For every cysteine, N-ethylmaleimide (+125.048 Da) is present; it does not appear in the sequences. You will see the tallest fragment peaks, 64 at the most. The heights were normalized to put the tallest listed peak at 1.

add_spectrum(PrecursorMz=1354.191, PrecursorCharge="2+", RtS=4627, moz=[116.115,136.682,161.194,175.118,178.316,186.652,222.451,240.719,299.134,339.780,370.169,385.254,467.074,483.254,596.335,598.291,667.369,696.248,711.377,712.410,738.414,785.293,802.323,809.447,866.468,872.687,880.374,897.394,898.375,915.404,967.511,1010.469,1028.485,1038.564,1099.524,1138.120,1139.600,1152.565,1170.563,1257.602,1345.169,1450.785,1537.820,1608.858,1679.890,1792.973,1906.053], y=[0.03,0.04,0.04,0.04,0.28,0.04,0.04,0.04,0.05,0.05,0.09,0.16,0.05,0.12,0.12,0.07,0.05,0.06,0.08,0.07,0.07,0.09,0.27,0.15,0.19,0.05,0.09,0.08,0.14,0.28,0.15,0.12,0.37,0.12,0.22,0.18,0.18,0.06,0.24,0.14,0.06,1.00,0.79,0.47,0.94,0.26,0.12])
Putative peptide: DTTDPSNALIAASPTLTATGPPTEPLR - almost certain, 99%
Formula: C116H191N31O43
Intensity explained: 86%
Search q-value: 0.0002
Protein match: Serine/threonine protein kinase (FGENESH: predicted gene_13.84, A0A0K3CN43)
Position in protein: 31-57
Taxon: Rhodotorula toruloides
Fragment assignments: y1 at 175.118; internal PSN at 299.134; internal PSNA at 370.169; y3 at 385.254; internal PSNAL at 483.254; internal PSNALI at 596.335; b8-NH3 at 785.293; b8 at 802.323; y7 at 809.447; y8 at 866.468; b9-H2O at 897.394; b9-NH3 at 898.375; b9 at 915.404; y9 at 967.511; b10-H2O at 1010.469; b10 at 1028.485; y10 at 1038.564; b11 at 1099.524; y23^2 at 1138.120; y11 at 1139.600; b12-H2O at 1152.565; b12 at 1170.563; b13 at 1257.602; p-H2O^2 at 1345.169; y14 at 1450.785; y15 at 1537.820; y16 at 1608.858; y17 at 1679.890; y18 at 1792.973; y19 at 1906.053

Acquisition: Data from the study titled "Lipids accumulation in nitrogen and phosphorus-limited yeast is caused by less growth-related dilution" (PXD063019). The study's record names Yarrowia lipolytica and Rhodotorula toruloides. The digestion used trypsin. The fragments were produced by HCD.